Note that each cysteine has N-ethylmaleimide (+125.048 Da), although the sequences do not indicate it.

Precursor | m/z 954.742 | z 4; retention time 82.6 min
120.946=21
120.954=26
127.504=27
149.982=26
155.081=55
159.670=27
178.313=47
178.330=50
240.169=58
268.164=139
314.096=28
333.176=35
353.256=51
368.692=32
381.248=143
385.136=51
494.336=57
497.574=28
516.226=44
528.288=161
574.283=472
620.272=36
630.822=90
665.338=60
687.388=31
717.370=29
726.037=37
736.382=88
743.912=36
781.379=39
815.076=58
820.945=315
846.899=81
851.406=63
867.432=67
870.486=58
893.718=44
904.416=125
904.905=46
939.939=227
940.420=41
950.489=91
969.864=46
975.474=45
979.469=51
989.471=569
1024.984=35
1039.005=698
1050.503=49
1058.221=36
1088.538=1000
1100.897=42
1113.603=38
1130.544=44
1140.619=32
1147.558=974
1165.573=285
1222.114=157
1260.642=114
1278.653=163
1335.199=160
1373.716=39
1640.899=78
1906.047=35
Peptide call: DESAIQHEAMRPIVDDAVVVPGILLPAQDAHPQQR (99%)
Modified residues: none; Molecular formula: C165H267N49O53S; Matched intensity: 89%; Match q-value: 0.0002; Measured neutral mass: 3814.939 Da
Fragment matches:
mz,ion
528.29,y4
665.34,y5
333.18,y5 2+
736.38,y6
368.69,y6 2+
851.41,y7
979.47,y8
1050.50,y9
1147.56,y10
574.28,y10 2+
1260.64,y11
630.82,y11 2+
1373.72,y12
743.91,y13 2+
1640.90,y15
820.95,y15 2+
870.49,y16 2+
1058.22,y29 3+
1100.90,y30 3+
893.72,y33 4+
516.23,b5
846.90,b15 2+
904.42,b16 2+
939.94,b17 2+
989.47,b18 2+
1039.01,b19 2+
1088.54,b20 2+
726.04,b20 3+
1165.57,b22 2+
1222.11,b23 2+
815.08,b23 3+
1278.65,b24 2+
1335.20,b25 2+
1130.54,y10-NH3
314.10,b3-H2O
385.14,b4-H2O
950.49,parent-NH3 4+
155.08,internal PG
268.16,internal PGI
381.25,internal PGIL
494.34,internal PGILL

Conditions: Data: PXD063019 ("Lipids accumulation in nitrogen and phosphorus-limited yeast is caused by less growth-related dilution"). Species listed for the study: Yarrowia lipolytica and Rhodotorula toruloides. The sample: strain: IFO0880; material: cells; method: label-free data-dependent acquisition, Orbitrap Fusion Lumos. Protein cleavage by trypsin. The data were collected using HCD fragmentation.